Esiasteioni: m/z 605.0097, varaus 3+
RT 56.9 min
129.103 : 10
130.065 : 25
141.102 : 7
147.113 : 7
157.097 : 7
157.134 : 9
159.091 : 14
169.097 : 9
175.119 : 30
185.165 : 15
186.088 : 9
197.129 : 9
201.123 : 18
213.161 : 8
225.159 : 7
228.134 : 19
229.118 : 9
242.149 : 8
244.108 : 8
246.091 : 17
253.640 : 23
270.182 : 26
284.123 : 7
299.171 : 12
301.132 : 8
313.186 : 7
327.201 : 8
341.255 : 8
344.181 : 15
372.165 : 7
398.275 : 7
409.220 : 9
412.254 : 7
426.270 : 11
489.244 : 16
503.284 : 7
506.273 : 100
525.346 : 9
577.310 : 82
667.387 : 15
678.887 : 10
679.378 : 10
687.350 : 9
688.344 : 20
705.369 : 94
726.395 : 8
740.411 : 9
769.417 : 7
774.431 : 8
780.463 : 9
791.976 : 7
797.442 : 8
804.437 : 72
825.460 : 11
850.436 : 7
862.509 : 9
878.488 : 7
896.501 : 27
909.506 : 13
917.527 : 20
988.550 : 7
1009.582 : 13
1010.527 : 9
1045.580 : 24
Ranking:
1) VGIVGVGWGAIVQAPAYR: 0.99
Mods: none | Formula: C85H133N23O21 | Monoisotopic mass: 1812.0046 Da | Mass error: +1.5 ppm | Matched intensity: 72% | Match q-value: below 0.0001 | Source protein: Myo-inositol 2-dehydrogenase (FRAAL3556, Q0RJW1)
Ions assigned:
- 129.103: a2
- 141.102: AP-CO internal
- 157.097: b2
- 159.091: Imm-W
- 169.097: AP internal
- 175.119: y1
- 185.165: IV-CO internal
- 213.161: IV internal
- 228.134: VQ internal
- 242.149: GAI internal
- 244.108: GW internal
- 253.640: y4^2
- 270.182: b3
- 299.171: VQA internal
- 301.132: GWG internal
- 313.186: VGVG internal
- 327.201: GIVG internal
- 372.165: GWGA internal
- 398.275: a5
- 409.220: y3
- 412.254: AIVQ internal
- 426.270: b5
- 489.244: y4-NH3
- 506.273: y4
- 577.310: y5
- 688.344: y6-NH3
- 705.369: y6
- 804.437: y7
- 825.460: b9
- 878.488: b10-H2O
- 896.501: b10
- 917.527: y8
- 988.550: y9
- 1009.582: b11
- 1045.580: y10

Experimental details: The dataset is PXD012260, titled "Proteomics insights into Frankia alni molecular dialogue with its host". This one is from Frankia alni ACN14a. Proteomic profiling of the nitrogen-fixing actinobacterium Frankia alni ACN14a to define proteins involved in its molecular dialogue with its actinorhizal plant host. The sample: strain: ACN14a. The proteins underwent trypsin digestion. What were the spectra measured on? Q Exactive.